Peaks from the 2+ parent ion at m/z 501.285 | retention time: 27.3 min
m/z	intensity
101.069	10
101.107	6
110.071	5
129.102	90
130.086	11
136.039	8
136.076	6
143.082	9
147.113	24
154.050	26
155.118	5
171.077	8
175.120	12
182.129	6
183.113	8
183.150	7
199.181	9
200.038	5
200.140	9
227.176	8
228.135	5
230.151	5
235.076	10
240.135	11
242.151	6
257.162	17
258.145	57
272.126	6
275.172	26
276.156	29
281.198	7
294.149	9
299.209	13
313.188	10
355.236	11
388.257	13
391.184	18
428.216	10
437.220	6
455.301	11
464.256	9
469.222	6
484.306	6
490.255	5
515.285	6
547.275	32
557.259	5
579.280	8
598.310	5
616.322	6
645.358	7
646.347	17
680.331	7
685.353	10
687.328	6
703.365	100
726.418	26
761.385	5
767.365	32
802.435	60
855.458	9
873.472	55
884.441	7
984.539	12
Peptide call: KAVGVGVDEK
How sure: almost certain
Alternative assignments: none in contention
Mods: none
Chemical formula: C43H76N12O15
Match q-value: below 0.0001
Protein: GH18 domain-containing protein (g.25229, A0A1B6GWC3)
Residues: 189-198
Order taken from the database: none
Peak annotations:
101.069	10	?
101.107	6	a1
110.071	5	?
129.102	90	y1-H2O
130.086	11	y1-NH3
136.039	8	?
136.076	6	?
143.082	9	?
147.113	24	y1
154.050	26	?
155.118	5	?
171.077	8	?
175.120	12	?
182.129	6	b2-H2O
183.113	8	b2-NH3
183.150	7	?
199.181	9	?
200.038	5	?
200.140	9	b2
227.176	8	?
228.135	5	internal AVG
230.151	5	?
235.076	10	?
240.135	11	?
242.151	6	?
257.162	17	?
258.145	57	y2-H2O
272.126	6	internal GVD
275.172	26	?
276.156	29	y2
281.198	7	b3-H2O
294.149	9	?
299.209	13	b3
313.188	10	internal VGVG
355.236	11	?
388.257	13	?
391.184	18	y3
428.216	10	?
437.220	6	?
455.301	11	b5
464.256	9	?
469.222	6	?
484.306	6	?
490.255	5	y4
515.285	6	?
547.275	32	y5
557.259	5	?
579.280	8	?
598.310	5	?
616.322	6	?
645.358	7	?
646.347	17	y6
680.331	7	?
685.353	10	y7-H2O
687.328	6	?
703.365	100	y7
726.418	26	b8
761.385	5	?
767.365	32	?
802.435	60	y8
855.458	9	b9
873.472	55	y9
884.441	7	?
984.539	12	?
Probably co-isolated: SM(+15.99)STDGLM(+15.99)K [z=2] - 235.076 is b2, 294.149 is y2, 464.256 is y4, 579.280 is y5, 680.331 is y6, 767.365 is y7

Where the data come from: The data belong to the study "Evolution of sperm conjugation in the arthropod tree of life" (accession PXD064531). The peptides come from proteins digested with trypsin. The mass spectrometer used for acquisition was Orbitrap Fusion Lumos.